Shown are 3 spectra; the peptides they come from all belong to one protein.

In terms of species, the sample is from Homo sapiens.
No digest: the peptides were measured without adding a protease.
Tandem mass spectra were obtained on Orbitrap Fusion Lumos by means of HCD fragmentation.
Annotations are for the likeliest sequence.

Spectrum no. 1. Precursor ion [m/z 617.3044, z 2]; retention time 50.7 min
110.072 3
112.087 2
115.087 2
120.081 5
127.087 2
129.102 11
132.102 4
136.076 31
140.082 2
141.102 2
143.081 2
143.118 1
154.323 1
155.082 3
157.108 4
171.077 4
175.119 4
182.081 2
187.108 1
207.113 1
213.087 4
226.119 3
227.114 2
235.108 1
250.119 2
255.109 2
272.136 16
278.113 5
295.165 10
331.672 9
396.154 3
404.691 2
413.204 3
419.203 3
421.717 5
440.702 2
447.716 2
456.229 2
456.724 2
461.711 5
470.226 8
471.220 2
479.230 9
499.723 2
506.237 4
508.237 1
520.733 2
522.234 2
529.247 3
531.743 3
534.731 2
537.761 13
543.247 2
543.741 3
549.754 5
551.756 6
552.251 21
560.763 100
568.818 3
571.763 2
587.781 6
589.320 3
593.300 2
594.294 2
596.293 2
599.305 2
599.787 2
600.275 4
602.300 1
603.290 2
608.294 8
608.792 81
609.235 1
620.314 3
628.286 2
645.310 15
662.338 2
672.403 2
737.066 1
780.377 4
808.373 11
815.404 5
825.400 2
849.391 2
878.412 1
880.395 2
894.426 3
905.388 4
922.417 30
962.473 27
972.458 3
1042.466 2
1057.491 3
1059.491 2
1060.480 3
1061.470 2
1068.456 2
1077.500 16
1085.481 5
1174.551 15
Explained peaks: 132.102 (y1); 295.165 (y2); 815.404 (y6); 962.473 (y7); 1077.500 (y8); 272.136 (b2); 419.203 (b3); 506.237 (b4); 662.338 (b5); 331.672 (b5++); 825.400 (b6); 413.204 (b6++); 470.226 (b7++); 551.756 (b8++); 1059.491 (y8-H2O); 1060.480 (y8-NH3); 255.109 (b2-NH3); 645.310 (b5-NH3); 808.373 (b6-NH3); 404.691 (b6-NH3++); 922.417 (b7-NH3); 461.711 (b7-NH3++); 1085.481 (b8-NH3); 543.247 (b8-NH3++); 608.294 (precursor-H2O++); 608.792 (precursor-NH3++); 207.113 (FS-CO internal); 235.108 (FS internal); 250.119 (YN-CO internal); 278.113 (YN internal); 112.087 (Imm-R-NH3); 120.081 (Imm-F); 136.076 (Imm-Y)
Possible sequences:
  RDFSRYNYL - high

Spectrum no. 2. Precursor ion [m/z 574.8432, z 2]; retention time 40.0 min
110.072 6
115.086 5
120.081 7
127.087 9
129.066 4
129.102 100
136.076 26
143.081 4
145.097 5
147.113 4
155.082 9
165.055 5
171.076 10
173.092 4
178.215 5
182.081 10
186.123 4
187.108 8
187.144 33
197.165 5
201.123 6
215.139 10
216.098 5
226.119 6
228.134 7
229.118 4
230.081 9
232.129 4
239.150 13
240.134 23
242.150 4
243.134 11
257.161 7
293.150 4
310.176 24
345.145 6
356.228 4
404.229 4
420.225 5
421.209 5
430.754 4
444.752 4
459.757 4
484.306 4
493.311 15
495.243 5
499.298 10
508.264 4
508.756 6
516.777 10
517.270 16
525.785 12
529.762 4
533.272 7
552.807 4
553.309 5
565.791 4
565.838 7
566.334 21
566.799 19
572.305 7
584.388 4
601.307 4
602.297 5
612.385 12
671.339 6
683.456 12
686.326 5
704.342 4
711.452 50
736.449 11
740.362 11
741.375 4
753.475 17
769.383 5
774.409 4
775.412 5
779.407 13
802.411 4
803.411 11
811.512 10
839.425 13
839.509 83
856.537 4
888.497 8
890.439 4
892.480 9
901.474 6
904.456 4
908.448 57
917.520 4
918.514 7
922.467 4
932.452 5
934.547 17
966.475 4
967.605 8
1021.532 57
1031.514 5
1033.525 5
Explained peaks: 182.081 (y1); 310.176 (y2); 934.547 (y7); 215.139 (b2); 499.298 (b4); 612.385 (b5); 711.452 (b6); 356.228 (b6++); 839.509 (b7); 967.605 (b8); 484.306 (b8++); 293.150 (y2-NH3); 420.225 (y3-H2O); 421.209 (y3-NH3); 917.520 (y7-NH3); 187.144 (a2); 584.388 (a5); 683.456 (a6); 811.512 (a7); 565.838 (precursor-H2O++); 566.334 (precursor-NH3++); 136.076 (Imm-Y)
Possible sequences:
  TLQRIVQKY - high

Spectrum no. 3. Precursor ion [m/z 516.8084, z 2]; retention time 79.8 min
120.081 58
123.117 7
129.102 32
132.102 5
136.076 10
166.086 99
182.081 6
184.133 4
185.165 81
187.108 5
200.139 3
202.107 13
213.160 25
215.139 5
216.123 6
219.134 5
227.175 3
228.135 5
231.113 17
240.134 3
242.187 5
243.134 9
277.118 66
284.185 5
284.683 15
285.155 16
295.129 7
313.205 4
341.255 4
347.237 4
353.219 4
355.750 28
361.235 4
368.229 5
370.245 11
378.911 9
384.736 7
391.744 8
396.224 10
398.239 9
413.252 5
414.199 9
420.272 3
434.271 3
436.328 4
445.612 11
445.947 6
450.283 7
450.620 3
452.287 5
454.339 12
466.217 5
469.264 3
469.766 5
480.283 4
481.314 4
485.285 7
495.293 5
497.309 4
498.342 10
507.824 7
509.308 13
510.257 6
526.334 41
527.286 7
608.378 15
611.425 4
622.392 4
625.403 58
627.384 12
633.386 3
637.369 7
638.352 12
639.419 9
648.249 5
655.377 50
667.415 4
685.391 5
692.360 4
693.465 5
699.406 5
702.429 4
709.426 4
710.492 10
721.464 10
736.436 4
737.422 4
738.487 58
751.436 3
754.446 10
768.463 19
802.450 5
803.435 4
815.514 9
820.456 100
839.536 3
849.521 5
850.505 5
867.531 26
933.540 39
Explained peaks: 166.086 (y1); 295.129 (y2); 692.360 (y6); 820.456 (y7); 933.540 (y8); 213.160 (b2); 341.255 (b3); 454.339 (b4); 625.403 (b6); 313.205 (b6++); 738.487 (b7); 867.531 (b8); 434.271 (b8++); 277.118 (y2-H2O); 802.450 (y7-H2O); 803.435 (y7-NH3); 436.328 (b4-H2O); 608.378 (b6-NH3); 721.464 (b7-NH3); 361.235 (b7-NH3++); 849.521 (b8-H2O); 850.505 (b8-NH3); 185.165 (a2); 710.492 (a7); 839.536 (a8); 200.139 (NI-CO internal); 215.139 (IE-CO internal); 228.135 (NI internal); 242.187 (LK internal); 243.134 (IE internal); 285.155 (LGN internal); 398.239 (LGNI internal); 413.252 (KLGN internal); 414.199 (GNIE internal); 120.081 (Imm-F)
Possible sequences:
  VLKLGNIEF - high

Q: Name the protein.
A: Unconventional myosin-Ib (MYO1B, O43795).

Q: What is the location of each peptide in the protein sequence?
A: RDFSRYNYL (227-235), VLKLGNIEF (278-286), TLQRIVQKY (873-881).

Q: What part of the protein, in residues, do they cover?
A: Residues covered: 27; residues in the protein: 1136; coverage: 2%.